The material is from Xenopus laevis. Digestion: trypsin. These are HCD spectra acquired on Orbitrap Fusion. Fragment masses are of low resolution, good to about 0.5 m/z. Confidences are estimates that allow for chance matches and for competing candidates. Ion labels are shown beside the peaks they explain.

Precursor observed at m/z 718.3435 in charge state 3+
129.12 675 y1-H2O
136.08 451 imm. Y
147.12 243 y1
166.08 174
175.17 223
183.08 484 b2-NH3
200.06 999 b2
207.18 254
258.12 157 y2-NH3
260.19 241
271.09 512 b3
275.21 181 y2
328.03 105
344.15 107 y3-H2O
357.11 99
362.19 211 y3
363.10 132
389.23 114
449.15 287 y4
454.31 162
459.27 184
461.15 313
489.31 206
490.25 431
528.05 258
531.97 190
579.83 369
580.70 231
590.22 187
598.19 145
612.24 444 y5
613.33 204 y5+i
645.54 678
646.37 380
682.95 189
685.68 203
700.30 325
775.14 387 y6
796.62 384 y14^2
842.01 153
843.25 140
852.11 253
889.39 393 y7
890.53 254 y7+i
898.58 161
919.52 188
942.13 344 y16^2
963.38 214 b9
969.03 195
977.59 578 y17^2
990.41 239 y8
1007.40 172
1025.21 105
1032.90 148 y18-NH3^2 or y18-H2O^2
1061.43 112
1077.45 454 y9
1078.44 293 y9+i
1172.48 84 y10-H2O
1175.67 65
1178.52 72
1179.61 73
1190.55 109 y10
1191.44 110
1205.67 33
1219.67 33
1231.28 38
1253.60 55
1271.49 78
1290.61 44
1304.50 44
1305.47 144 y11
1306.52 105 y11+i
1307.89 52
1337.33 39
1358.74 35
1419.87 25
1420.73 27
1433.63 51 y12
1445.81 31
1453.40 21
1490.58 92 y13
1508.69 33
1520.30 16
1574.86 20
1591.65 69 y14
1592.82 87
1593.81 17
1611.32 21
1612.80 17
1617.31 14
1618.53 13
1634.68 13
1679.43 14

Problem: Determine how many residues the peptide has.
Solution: 19 residues.

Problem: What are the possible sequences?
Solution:
* AQAYQTGKDISTNYYSSQK, almost certain, 99%

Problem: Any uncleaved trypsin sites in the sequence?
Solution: 1 (after K8).

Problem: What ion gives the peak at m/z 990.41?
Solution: m/z 990.41 = y8; the last 8 residues (TNYYSSQK), charge 1+.